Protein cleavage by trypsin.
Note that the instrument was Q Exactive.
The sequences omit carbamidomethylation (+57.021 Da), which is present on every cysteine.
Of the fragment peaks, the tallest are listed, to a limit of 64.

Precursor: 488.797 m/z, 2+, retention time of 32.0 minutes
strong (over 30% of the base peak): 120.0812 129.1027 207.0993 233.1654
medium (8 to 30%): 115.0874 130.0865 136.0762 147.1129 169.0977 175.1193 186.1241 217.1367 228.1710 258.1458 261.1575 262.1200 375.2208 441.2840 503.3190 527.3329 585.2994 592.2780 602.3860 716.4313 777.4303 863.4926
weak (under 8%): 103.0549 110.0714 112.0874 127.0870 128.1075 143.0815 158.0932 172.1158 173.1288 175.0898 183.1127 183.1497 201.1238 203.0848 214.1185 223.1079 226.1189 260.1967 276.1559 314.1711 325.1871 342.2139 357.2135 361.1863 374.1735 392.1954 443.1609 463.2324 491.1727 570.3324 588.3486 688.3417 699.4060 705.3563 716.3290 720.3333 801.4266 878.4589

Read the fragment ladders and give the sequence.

Neutral precursor mass: 975.579 Da, from m/z 488.797 at charge 2+.

Series: y; read from: C-terminus; start: water plus a proton (19.018):
y1 147.1129: +128.0951 = K
y2 276.1559: +129.0430 = E
y3 375.2208: +99.0649 = V
y4 503.3190: +128.0982 = K
y5 602.3860: +99.0670 = V
y6 716.4313: +114.0453 = N
y7 863.4926: +147.0613 = F
Difference between MH+ and the last y ion: 113.09 = L/I

Match = LFNVKVEK, mass (calc.) = 975.575 Da. Caveat: nothing in these steps tells L from I.

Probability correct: 99%
Fragment ions:
- 120.0812: immonium F
- 129.1027: y1-H2O
- 233.1654: a2
- 130.0865: y1-NH3
- 147.1129: y1
- 261.1575: b2
- 863.4926: y7
- 262.1200: int FN
- 186.1241: int NV-CO
- 441.2840: int NVKV
- 503.3190: y4
- 716.4313: y6
- 375.2208: y3
- 228.1710: int VK
- 258.1458: y2-H2O
- 602.3860: y5
- 214.1185: int NV
- 276.1559: y2
- 342.2139: b6-H2O 2+
- 361.1863: int FNV
- 699.4060: y6-NH3
- 357.2135: y3-H2O
Likely interfering peptide: AAMIEAMNK, charge 2, m/z 489.74; its peaks: b2 143.0815, y3 392.1954, y4 463.2324, y5 592.2780, y6 705.3563